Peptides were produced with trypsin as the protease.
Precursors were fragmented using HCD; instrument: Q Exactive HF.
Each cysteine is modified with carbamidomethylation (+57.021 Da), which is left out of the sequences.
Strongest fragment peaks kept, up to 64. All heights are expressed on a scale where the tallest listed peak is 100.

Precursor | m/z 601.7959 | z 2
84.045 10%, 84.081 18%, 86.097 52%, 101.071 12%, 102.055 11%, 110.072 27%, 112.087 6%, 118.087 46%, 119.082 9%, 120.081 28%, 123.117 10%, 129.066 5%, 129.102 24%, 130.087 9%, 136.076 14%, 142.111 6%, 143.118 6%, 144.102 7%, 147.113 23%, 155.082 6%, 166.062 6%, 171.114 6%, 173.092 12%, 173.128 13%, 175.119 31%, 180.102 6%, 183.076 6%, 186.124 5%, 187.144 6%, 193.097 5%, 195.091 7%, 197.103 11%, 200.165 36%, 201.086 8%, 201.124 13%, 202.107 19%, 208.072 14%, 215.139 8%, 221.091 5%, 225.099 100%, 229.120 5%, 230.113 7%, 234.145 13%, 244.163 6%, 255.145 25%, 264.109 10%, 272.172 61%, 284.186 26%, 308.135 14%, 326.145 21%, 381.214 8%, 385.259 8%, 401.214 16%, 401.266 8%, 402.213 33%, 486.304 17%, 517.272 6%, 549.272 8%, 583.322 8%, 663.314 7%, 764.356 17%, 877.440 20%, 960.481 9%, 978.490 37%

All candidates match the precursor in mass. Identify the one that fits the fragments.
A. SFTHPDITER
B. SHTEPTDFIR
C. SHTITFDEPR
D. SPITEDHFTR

(C)

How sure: 99%
Peaks accounted for:
y_1 +R 175.119
y_2 +P 272.172
y_3 +E 401.214
y_5 +FD 663.314
y_6 +T 764.356
y_7 +I 877.440
y_8 +T 978.490
b_2 +SH 225.099
b_3 +T 326.145
y_2-17 255.145
y_8-18 960.481
y_9-18^2+ 549.272
b_3-18 308.135
a_2 197.103
int TI-28 187.144
int TI 215.139
imm E-18 84.045
imm L/I 86.097
imm E 102.055
imm H 110.072
imm R-17 112.087
imm F 120.081